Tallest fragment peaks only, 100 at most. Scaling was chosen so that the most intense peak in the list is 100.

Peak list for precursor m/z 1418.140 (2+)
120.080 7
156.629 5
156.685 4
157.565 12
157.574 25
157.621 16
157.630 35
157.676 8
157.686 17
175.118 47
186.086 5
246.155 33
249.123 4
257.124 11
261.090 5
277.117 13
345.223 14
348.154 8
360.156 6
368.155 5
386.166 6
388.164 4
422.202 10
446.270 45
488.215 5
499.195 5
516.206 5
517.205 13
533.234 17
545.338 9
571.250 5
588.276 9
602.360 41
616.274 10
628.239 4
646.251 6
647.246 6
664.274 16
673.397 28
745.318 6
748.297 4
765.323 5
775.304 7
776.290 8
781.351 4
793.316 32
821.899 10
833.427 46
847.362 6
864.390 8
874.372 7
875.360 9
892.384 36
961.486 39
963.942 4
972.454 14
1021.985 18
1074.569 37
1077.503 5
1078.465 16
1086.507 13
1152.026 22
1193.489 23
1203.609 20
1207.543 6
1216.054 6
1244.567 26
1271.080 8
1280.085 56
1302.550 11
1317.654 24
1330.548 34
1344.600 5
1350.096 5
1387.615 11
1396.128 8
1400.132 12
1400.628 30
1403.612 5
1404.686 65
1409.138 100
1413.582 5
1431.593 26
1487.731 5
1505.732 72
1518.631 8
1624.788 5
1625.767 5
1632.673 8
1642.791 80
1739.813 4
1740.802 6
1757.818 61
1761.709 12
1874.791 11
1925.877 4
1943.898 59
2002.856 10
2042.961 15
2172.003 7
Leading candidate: FEAGQMEVWDHTSNELQC(cam)AGVTVAR
Match probability: 99%
Modified residues: carbamidomethylation on C18
Elemental formula: C120H183N35O41S2
Theoretical neutral mass: 2834.2752 Da
Order not shown by the fragments: none
Interpreted peaks:
120.080  imm F
175.118  y1
186.086  int. GQ
246.155  y2
249.123  a2
257.124  int. AGQ
261.090  int. ME
277.117  b2
345.223  y3
348.154  b3
360.156  int. MEV
386.166  int. EAGQ
388.164  int. AGQM
446.270  y4
488.215  int. QMEV
516.206  b5-NH3
533.234  b5
545.338  y5
602.360  y6
647.246  b6-NH3
664.274  b6
673.397  y7
765.323  a7
775.304  b7-H2O
776.290  b7-NH3
793.316  b7
821.899  y15++
833.427  y8
864.390  a8
874.372  b8-H2O
875.360  b8-NH3
892.384  b8
961.486  y9
963.942  y17-NH3++
972.454  y17++
1021.985  y18++
1074.569  y10
1077.503  y19-H2O++
1078.465  b9
1086.507  y19++
1152.026  y20++
1193.489  b10
1203.609  y11
1207.543  y21-NH3++
1216.054  y21++
1244.567  y22++
1271.080  y23-H2O++
1280.085  y23++
1302.550  a11
1317.654  y12
1330.548  b11
1344.600  y24++
1404.686  y13
1409.138  p-H2O++
1413.582  b12-H2O
1431.593  b12
1487.731  y14-H2O
1505.732  y14
1518.631  b13
1624.788  y15-H2O
1625.767  y15-NH3
1632.673  b14
1642.791  y15
1739.813  y16-H2O
1740.802  y16-NH3
1757.818  y16
1761.709  b15
1874.791  b16
1925.877  y17-H2O
1943.898  y17
2002.856  b17
2042.961  y18
2172.003  y19

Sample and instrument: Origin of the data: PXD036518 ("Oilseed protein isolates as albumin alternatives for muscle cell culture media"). Experimental condition: organism: Brassica napus; material: rapeseed protein isolate; extract: alkaline extraction, acid precipitation, soluble at pH 7.2, ultrafiltration 3 kDa. Enzyme used for proteolysis: trypsin. Instrument: Orbitrap Exploris 480; fragmentation: HCD.